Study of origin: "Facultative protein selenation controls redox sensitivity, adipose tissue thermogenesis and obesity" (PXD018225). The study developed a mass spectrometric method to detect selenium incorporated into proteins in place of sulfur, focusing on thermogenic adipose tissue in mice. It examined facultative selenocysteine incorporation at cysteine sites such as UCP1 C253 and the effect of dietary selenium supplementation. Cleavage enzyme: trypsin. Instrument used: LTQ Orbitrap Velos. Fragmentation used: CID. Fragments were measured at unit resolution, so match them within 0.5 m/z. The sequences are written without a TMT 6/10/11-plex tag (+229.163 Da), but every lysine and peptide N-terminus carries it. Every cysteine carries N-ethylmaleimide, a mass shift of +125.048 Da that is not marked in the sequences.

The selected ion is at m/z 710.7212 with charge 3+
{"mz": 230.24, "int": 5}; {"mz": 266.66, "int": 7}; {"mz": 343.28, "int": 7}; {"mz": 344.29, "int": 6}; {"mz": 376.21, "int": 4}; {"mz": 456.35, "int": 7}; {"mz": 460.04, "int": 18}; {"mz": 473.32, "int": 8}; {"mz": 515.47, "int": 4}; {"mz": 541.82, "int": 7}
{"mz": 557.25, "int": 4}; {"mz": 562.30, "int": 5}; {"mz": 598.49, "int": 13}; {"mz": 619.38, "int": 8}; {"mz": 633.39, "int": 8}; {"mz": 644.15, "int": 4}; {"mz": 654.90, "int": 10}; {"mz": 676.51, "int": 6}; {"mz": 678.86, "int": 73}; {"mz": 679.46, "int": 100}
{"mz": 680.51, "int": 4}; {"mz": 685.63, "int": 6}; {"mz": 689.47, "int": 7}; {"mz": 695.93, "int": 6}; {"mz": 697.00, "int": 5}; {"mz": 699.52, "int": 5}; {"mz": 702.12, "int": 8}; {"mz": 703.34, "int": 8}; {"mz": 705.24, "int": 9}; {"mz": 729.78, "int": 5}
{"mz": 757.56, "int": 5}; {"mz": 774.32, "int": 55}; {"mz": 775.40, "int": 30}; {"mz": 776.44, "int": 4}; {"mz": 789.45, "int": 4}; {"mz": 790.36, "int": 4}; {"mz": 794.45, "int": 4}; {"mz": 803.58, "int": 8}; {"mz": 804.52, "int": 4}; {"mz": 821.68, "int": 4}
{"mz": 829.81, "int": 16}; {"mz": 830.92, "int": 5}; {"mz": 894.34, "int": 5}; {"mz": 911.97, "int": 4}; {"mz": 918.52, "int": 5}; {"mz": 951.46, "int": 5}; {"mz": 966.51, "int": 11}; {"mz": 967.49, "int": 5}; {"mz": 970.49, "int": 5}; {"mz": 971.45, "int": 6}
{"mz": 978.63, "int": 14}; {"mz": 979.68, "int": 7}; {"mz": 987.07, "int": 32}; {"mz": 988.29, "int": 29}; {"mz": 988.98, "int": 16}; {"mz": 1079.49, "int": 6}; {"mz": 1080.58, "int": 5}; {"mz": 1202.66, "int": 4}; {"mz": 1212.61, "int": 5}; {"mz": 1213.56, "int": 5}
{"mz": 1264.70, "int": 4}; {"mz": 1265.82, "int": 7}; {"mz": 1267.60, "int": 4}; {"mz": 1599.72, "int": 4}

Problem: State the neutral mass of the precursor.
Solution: By the relation M = (m/z − 1.00728) × 3, M is 2129.142 Da.

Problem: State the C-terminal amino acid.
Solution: That is arginine (R).

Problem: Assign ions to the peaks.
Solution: y2++ = 266.66 | y5 = 918.52 | y5++ = 460.04 | y9++ = 678.86 | y11++ = 829.81 | b2 = 473.32 | b4 = 774.32 | b6 = 970.49 | b8 = 1212.61 | b12++ = 978.63 | b4 iso1 = 775.40 | b8 iso1 = 1213.56

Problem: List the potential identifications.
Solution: {"NEWDPVIEWAEKR": 0.99}